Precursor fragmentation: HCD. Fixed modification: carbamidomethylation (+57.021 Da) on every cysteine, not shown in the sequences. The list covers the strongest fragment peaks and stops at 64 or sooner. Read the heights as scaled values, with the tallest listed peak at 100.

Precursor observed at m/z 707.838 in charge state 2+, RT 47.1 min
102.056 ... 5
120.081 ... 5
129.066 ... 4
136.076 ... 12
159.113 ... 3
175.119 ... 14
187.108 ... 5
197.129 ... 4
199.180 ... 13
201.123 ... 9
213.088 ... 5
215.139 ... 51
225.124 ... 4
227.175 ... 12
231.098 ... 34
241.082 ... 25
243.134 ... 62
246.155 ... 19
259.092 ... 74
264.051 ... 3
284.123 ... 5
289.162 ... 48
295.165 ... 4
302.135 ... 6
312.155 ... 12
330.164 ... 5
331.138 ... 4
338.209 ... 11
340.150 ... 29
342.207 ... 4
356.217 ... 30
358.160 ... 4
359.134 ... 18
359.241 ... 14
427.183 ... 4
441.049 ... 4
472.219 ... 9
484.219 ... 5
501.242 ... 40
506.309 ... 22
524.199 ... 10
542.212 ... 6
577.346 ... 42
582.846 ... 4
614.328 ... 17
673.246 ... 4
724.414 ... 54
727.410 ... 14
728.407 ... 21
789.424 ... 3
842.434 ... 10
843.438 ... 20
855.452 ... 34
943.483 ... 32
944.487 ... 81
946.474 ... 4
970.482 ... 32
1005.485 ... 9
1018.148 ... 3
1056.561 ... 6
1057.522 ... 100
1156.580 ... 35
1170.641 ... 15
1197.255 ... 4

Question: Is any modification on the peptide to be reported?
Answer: The answer is no.

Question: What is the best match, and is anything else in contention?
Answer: EEVSDMFAFIAR (high)

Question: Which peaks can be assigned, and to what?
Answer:
102.056	a(1)
120.081	Imm-F
159.113	internal-VS-CO
175.119	y(1)
187.108	internal-VS
231.098	a(2)
241.082	b(2)-H2O
246.155	y(2)
259.092	b(2)
284.123	internal-VSD-H2O
302.135	internal-VSD
330.164	a(3)
340.150	b(3)-H2O
358.160	b(3)
359.241	y(3)
427.183	b(4)-H2O
506.309	y(4)
542.212	b(5)-H2O
577.346	y(5)
673.246	b(6)-H2O
724.414	y(6)
855.452	y(7)
970.482	y(8)
1057.522	y(9)
1156.580	y(10)

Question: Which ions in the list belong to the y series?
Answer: y1, y2, y3, y4, y5, y6, y7, y8, y9 and y10.